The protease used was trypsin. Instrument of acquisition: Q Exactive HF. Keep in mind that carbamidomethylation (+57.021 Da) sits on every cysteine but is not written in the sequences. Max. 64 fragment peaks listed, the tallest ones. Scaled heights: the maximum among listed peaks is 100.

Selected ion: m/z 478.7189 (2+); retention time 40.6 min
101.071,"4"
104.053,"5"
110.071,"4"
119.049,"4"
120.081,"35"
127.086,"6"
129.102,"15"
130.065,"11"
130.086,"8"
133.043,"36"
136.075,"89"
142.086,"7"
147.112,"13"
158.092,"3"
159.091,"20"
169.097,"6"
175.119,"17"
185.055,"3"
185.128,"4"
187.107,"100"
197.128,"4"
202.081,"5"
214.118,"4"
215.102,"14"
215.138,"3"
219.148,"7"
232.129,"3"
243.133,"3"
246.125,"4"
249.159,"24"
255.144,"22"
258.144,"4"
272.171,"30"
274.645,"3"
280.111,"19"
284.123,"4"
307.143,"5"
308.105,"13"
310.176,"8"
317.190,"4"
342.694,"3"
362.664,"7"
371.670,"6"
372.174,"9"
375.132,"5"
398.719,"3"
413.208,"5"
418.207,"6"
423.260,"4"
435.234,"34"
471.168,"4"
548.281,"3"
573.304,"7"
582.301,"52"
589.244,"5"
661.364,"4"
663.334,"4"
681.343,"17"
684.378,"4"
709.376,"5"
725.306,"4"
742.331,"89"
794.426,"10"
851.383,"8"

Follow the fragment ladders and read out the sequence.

Converting the precursor at m/z 478.7189 (2+) to neutral mass gives 955.423 Da.

y ladder from the C-terminus, baseline water + proton = 19.018:
y1 175.119: +156.101 = R
y2 272.171: +97.052 = P
y3 435.234: +163.063 = Y
y4 582.301: +147.067 = F
y5 742.331: +160.030 = C(+57.02)
Gap between the last y ion and the whole peptide (MH+): 214.10 = possibly D + V

Reading the b ions from the N-terminus, with a proton (1.007) as the start:
b2 215.102: +214.095 = possibly D + V
b3 375.132: +160.030 = C(+57.02)

Putting the steps together: <214.095>CFYPR. This is not a full sequence.

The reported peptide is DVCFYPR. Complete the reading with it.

- DV: calculated 214.095, observed 214.095
The whole peptide comes to 955.422 Da, against 955.423 measured.

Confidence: firm
Labelled peaks: 120.081 (F immonium); 133.043 (C(cam) immonium); 136.075 (Y immonium); 158.092 (y1-NH3); 175.119 (y1); 187.107 (a2); 215.102 (b2); 255.144 (y2-NH3); 272.171 (y2); 280.111 (CF-CO internal); 308.105 (CF internal); 371.670 (y5++); 375.132 (b3); 418.207 (y3-NH3); 435.234 (y3); 471.168 (CFY internal); 582.301 (y4); 725.306 (y5-NH3); 742.331 (y5)